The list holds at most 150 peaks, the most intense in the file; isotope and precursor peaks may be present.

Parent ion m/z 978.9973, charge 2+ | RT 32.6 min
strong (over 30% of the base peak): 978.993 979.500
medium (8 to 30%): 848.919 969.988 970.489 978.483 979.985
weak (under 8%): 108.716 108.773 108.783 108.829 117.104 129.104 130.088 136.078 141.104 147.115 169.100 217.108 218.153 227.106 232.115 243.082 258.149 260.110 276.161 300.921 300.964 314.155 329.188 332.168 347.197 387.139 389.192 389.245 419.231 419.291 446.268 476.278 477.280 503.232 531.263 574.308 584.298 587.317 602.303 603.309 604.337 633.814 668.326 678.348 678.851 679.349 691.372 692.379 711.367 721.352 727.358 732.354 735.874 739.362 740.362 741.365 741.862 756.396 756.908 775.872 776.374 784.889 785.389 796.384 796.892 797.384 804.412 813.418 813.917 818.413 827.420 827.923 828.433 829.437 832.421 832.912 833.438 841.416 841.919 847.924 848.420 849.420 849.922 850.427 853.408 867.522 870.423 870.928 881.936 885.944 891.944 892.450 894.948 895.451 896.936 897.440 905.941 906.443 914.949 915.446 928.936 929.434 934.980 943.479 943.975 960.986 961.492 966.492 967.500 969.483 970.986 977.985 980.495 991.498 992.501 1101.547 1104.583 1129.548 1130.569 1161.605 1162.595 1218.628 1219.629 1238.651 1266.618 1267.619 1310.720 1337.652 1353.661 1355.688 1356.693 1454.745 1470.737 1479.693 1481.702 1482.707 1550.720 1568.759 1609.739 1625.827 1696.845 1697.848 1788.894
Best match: APYGGGVHGGLYHSQSIEK
How sure: firm
Modifications: none
Chemical formula: C87H129N25O27
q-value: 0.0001
Source protein: Alpha-ketoacid dehydrogenase subunit beta (CNY62_01965, A0A1D2K762)
Protein's organism: Brochothrix thermosphacta
Explained peaks: y1 (147.12), y2 (276.16), y3 (389.25), y4 (476.28), y5 (604.34), y6 (691.37), y7 (828.43), y8 (991.50), y9 (1104.58), y10 (1161.61), y11 (1218.63), y12 (1355.69), y12++ (678.35), y14++ (756.40), y16 (1625.83), y16++ (813.42), y17 (1788.89), y17++ (894.95), y18++ (943.48), b2 (169.10), b3 (332.17), b6 (503.23), b7 (602.30), b8 (739.36), b9 (796.38), b10 (853.41), b11 (966.49), b12 (1129.55), b13 (1266.62), b13++ (633.81), b14 (1353.66), b15 (1481.70), b16 (1568.76), b17++ (841.42), b18++ (905.94), y1-H2O (129.10), y1-NH3 (130.09), y2-H2O (258.15), y5-NH3 (587.32), y16-H2O++ (804.41), y17-H2O++ (885.94), b3-H2O (314.16), b8-H2O (721.35), b14-H2O++ (668.33), b15-H2O++ (732.35), b16-H2O++ (775.87), b17-H2O++ (832.42), b17-NH3++ (832.91), b18-H2O++ (896.94), a2 (141.10), a7 (574.31), a8 (711.37), prec-H2O++ (969.99), prec++ (978.99), QSI internal (329.19), PYGGGV internal (531.26), Imm-Y (136.08), y4 iso1 (477.28), b7 iso1 (603.31), y12++ iso1 (678.85), y12++ iso2 (679.35), y6 iso1 (692.38), b8 iso1 (740.36), b8 iso2 (741.37), b16-H2O++ iso1 (776.37), b9 iso1 (797.38), y16++ iso1 (813.92), y7 iso1 (829.44), b17++ iso1 (841.92), y17++ iso1 (895.45), b18-H2O++ iso1 (897.44), b18++ iso1 (906.44), y18++ iso1 (943.98), b11 iso1 (967.50), prec-H2O++ iso1 (970.49), prec-H2O++ iso2 (970.99), prec++ iso1 (979.50), y8 iso1 (992.50), y11 iso1 (1219.63), b13 iso1 (1267.62), y12 iso1 (1356.69), b15 iso1 (1482.71)

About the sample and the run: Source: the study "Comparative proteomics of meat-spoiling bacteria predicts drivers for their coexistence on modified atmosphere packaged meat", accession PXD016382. Conditions of this sample: material: bacterial cells; medium: meat simulation medium; time: exponential growth phase. Proteolysis was carried out with trypsin. These are HCD spectra acquired on Q Exactive HF-X.